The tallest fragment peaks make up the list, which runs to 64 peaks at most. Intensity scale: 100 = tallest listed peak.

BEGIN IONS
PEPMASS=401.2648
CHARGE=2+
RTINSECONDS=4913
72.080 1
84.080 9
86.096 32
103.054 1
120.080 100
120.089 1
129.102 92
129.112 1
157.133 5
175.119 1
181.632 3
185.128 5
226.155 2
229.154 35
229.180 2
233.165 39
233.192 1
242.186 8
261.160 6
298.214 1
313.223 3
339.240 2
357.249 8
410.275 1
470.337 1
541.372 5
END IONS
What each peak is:
120.080 immonium F
233.165 a2
229.154 y2
86.096 immonium L/I
84.080 immonium K-NH3
242.186 LK internal
357.249 y3
261.160 b2
541.372 y5
185.128 LA internal
157.133 LA-CO internal
313.223 ALK internal
339.240 y3-H2O
226.155 KP internal
298.214 LAL internal
470.337 y4
410.275 ALKP internal
Ranking:
* FLALKPL - good
Precursor error: -1.2 ppm
Matched intensity: 72%
Cleavages seen: 4 of 6
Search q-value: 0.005
Observed mass: 800.515 Da
Residues whose order the peaks leave open: F1-L2, P6-L7

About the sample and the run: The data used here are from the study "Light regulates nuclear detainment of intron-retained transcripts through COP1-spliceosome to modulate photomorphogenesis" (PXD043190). Species of origin: Arabidopsis thaliana. Sample details: genotype: DCS1 overexpression (YFP tag); treatment: immunoprecipitation bait DCS1 (YFP tag). Digest: trypsin. Instrument = Orbitrap Fusion; fragmentation = HCD.